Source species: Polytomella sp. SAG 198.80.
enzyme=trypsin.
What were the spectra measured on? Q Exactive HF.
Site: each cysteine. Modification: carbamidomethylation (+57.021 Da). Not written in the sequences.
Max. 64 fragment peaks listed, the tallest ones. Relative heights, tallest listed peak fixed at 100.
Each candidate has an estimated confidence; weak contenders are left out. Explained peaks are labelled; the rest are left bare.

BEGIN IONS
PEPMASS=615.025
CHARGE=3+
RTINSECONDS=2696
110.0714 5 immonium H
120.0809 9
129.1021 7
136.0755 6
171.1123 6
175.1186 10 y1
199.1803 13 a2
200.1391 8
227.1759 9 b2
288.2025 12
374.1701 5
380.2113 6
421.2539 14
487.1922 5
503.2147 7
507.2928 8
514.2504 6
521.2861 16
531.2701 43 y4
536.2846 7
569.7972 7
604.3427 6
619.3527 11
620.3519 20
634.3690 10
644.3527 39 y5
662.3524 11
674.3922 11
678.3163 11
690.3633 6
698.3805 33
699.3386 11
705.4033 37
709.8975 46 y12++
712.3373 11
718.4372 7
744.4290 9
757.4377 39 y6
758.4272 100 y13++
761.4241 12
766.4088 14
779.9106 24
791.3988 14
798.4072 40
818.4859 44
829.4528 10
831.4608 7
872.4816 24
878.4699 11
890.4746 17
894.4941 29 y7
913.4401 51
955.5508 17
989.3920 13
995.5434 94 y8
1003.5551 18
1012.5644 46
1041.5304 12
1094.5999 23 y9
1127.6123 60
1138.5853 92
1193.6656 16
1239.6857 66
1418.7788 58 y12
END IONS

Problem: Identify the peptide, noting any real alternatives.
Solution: {"LLTPPQVVTHIIPCVR": 0.99}
Likely interfering peptide: NLGYEHPEFEVPKDVYDVFR/4 at m/z 614.05, with 421.2539 y3, 536.2846 y4, 798.4072 y6, 913.4401 y7, 1041.5304 y8, 1138.5853 y9